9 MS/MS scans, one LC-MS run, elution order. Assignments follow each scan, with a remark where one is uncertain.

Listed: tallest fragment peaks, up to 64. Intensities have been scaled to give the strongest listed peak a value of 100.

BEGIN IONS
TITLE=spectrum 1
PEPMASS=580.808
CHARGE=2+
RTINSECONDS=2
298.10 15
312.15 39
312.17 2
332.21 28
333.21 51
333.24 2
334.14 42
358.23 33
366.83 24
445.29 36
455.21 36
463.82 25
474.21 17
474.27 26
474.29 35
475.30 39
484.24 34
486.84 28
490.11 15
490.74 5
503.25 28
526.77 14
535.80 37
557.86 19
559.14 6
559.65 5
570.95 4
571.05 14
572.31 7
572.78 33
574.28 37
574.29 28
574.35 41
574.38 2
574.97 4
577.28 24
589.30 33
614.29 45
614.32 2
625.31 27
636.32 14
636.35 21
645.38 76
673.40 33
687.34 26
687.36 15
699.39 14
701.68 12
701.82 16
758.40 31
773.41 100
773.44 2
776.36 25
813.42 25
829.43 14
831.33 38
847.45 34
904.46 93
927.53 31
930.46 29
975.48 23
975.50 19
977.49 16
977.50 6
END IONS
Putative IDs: {"K[Carbamidomethyl]AMEAVAAQGK": "likely, 75%", "[Carbamidomethyl]-KAMEAVAAQGK": "long shot, 10%"}
Localization is not certain.
Measured neutral mass: 1159.601 Da
Labelled peaks, taking the likeliest candidate:
- 474.27: y5
- 572.31: precursor-NH3 2+
- 687.34: b6
- 758.40: b7
- 773.41: y8
- 829.43: b8
- 904.46: y9
- 975.50: y10

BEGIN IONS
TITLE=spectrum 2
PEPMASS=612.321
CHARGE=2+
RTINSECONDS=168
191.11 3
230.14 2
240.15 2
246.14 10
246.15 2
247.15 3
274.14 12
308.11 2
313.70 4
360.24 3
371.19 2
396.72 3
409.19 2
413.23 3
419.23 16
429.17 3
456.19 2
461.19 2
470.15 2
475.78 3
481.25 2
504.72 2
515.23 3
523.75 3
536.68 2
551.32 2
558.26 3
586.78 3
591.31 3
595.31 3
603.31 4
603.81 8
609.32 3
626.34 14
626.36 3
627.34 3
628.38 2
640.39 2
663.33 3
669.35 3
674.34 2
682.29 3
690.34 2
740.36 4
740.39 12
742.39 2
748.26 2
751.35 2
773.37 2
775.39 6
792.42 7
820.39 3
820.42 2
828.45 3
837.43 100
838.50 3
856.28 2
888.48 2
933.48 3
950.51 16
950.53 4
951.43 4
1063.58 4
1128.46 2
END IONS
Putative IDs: {"C[Carbamidomethyl]IIPNH[Carbamidomethyl]EKR": "long shot, 35%", "C[Carbamidomethyl]IIPNHE[Carbamidomethyl]KR": "long shot, 10%", "C[Carbamidomethyl]IIPNHEK[Carbamidomethyl]R": "long shot, 5%"}
Localization is not certain.
Measured neutral mass: 1222.627 Da
Labelled peaks, taking the likeliest candidate:
- 603.31: precursor-H2O 2+
- 603.81: precursor-NH3 2+
- 609.32: y4-NH3
- 626.34: y4
- 740.39: y5
- 820.42: y6-NH3
- 837.43: y6
- 933.48: y7-NH3
- 950.51: y7

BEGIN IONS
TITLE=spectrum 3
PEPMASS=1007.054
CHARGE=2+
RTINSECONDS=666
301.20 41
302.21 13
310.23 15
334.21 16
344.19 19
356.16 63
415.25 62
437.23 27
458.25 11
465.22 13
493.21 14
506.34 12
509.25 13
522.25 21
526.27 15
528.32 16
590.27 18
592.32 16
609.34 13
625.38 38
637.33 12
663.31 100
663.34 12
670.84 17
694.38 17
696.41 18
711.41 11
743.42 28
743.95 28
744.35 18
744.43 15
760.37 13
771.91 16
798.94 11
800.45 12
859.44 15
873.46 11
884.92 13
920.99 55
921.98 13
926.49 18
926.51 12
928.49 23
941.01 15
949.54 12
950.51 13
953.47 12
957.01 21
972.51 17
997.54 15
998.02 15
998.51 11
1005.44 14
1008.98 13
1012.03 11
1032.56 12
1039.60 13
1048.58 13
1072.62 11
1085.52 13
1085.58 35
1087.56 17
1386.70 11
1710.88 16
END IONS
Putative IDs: {"VAPEEHPVLLTEARLNPK": "toss-up, 40%"}
Measured neutral mass: 2012.093 Da
Labelled peaks:
- 663.31: b6
- 744.43: y13 2+
- 760.37: b7
- 771.91: b14 2+
- 800.45: y14-NH3 2+
- 859.44: b8
- 873.46: y15 2+
- 972.51: b9
- 1085.58: b10
- 1386.70: b13

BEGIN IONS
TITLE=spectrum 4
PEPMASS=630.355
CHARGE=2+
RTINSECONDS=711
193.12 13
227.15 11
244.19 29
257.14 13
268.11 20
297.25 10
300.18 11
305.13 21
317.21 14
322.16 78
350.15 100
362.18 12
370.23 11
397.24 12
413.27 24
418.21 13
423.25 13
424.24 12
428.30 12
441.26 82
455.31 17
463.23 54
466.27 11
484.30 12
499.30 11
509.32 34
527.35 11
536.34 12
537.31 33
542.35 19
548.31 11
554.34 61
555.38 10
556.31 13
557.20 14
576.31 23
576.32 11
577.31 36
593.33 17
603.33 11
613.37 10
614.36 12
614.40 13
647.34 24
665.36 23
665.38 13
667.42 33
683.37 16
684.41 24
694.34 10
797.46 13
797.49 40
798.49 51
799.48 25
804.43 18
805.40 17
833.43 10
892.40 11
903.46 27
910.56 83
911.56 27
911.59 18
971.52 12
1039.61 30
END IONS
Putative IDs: {"[Carbamidomethyl]-YEILAANAIPK": "likely, 80%"}
Measured neutral mass: 1258.695 Da
Labelled peaks:
- 548.31: a4
- 576.31: b4
- 613.37: y6
- 647.34: b5
- 684.41: y7
- 797.49: y8
- 903.46: b8
- 910.56: y9
- 1039.61: y10

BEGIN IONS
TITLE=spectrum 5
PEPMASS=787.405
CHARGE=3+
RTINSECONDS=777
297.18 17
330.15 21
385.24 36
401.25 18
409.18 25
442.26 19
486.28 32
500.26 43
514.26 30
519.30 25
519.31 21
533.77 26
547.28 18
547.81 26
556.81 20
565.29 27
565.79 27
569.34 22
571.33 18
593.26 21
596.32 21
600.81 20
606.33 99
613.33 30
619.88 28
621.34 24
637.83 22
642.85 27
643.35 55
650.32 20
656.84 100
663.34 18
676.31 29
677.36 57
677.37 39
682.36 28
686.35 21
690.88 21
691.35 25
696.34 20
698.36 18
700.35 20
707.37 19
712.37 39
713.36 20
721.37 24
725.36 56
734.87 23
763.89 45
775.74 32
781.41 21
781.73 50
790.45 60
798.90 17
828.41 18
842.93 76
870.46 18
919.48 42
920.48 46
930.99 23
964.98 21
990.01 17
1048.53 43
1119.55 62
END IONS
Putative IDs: {"[Carbamidomethyl]-KQADLEKEELAEELASSLSGR": "toss-up, 55%", "KQAD[Carbamidomethyl]LEKEELAEELASSLSGR": "long shot, 10%"}
Localization is not certain.
Measured neutral mass: 2359.193 Da
Labelled peaks, taking the likeliest candidate:
- 500.26: b8 2+
- 519.30: y5
- 606.33: y6
- 613.33: b5
- 656.84: b11 2+
- 677.36: y7
- 712.37: b12-H2O 2+
- 721.37: b12 2+
- 781.41: precursor-H2O 3+
- 781.73: precursor-NH3 3+
- 790.45: y8
- 870.46: b7
- 919.48: y9
- 920.48: y9 isotope
- 930.99: y17 2+
- 964.98: b17 2+
- 1048.53: y10
- 1119.55: y11

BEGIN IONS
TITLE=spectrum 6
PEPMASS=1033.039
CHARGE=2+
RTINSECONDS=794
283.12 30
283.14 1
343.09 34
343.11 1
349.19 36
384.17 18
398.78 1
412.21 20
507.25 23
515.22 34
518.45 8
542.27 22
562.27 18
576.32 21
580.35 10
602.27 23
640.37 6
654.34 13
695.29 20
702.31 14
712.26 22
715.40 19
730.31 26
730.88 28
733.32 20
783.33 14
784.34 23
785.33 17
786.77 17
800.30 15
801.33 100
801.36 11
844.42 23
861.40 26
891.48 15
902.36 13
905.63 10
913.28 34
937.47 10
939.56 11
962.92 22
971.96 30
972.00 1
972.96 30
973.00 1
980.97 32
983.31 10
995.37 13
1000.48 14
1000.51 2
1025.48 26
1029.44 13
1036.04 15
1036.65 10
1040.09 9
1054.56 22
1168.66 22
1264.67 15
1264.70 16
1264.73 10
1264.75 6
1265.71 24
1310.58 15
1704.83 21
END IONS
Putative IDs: {"AAEN[Deamidated]GAQSAPLPLEGVDISPK": "long shot, 30%"}
Measured neutral mass: 2064.063 Da
Labelled peaks:
- 515.22: b6
- 640.37: y6-H2O
- 715.40: y7
- 730.31: b8
- 783.33: b9-H2O
- 801.33: b9
- 1054.56: y10
- 1264.70: y12
- 1265.71: y12 isotope

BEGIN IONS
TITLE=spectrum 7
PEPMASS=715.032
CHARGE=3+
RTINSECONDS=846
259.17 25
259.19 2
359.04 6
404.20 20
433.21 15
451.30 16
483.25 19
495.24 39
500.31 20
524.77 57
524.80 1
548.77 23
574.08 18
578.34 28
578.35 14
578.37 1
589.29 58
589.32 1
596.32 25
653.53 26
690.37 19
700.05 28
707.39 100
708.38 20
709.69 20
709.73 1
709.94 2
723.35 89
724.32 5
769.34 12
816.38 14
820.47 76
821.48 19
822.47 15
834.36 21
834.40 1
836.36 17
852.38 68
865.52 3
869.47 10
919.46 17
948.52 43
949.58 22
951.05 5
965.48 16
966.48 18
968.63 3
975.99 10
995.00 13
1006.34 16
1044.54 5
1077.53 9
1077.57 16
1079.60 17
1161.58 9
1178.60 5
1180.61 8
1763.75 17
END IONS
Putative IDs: {"H[Carbamidomethyl]TQAVEELTEQLEQFKR": "long shot, 30%", "HTQAVE[Carbamidomethyl]ELTEQLEQFKR": "long shot, 15%", "[Carbamidomethyl]-HTQAVEELTEQLEQFKR": "long shot, 10%"}
Localization is not certain.
Measured neutral mass: 2142.074 Da
Labelled peaks, taking the likeliest candidate:
- 578.34: y4
- 707.39: y5
- 723.35: b6
- 820.47: y6
- 834.36: b7-H2O
- 852.38: b7
- 948.52: y7
- 965.48: b8
- 966.48: y16-NH3 2+
- 975.99: b16-H2O 2+
- 1077.57: y8
- 1161.58: y9-NH3
- 1178.60: y9

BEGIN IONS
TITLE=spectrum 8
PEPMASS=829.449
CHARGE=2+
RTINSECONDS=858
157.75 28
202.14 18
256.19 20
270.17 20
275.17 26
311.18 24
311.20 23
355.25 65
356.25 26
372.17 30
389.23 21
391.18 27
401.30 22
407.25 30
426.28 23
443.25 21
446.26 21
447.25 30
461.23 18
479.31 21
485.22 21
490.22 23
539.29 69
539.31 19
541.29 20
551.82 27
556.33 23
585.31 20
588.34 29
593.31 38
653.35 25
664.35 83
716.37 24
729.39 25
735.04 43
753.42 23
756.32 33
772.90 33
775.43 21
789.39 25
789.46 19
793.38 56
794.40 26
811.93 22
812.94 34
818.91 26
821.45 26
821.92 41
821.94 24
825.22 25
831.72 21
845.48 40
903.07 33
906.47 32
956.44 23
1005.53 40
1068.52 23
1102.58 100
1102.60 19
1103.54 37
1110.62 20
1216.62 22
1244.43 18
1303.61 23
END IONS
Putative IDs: unidentified
Measured neutral mass: 1656.883 Da

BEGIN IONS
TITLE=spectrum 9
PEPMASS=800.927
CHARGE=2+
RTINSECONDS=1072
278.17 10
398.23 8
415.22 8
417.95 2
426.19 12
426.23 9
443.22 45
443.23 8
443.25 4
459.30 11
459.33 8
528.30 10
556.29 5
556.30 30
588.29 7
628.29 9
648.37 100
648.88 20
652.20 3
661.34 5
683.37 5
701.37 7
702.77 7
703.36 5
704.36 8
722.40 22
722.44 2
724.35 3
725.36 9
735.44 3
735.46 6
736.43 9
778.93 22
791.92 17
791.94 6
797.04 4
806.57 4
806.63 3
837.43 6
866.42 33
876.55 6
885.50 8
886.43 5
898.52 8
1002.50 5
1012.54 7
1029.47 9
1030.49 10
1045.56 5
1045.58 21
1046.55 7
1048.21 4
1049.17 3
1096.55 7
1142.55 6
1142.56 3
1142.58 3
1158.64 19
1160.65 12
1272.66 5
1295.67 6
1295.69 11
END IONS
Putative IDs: {"[Carbamidomethyl]-TFHIFYYLLAGAK": "toss-up, 45%"}
Measured neutral mass: 1599.839 Da
Labelled peaks:
- 459.30: y5
- 556.29: b4
- 648.37: y11 2+
- 703.36: b5
- 735.44: y7
- 791.92: precursor-H2O 2+
- 866.42: b6
- 898.52: y8
- 1029.47: b7
- 1045.58: y9
- 1142.56: b8
- 1158.64: y10
- 1295.69: y11

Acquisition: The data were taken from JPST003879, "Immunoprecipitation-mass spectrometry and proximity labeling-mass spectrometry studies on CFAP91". Taxonomy: Mus musculus. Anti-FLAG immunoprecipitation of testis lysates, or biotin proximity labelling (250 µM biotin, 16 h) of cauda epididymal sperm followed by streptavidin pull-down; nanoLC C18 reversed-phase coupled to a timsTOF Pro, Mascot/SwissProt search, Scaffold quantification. Conditions of this sample: method: nanoLC-MS/MS, timsTOF Pro. Proteolysis: trypsin.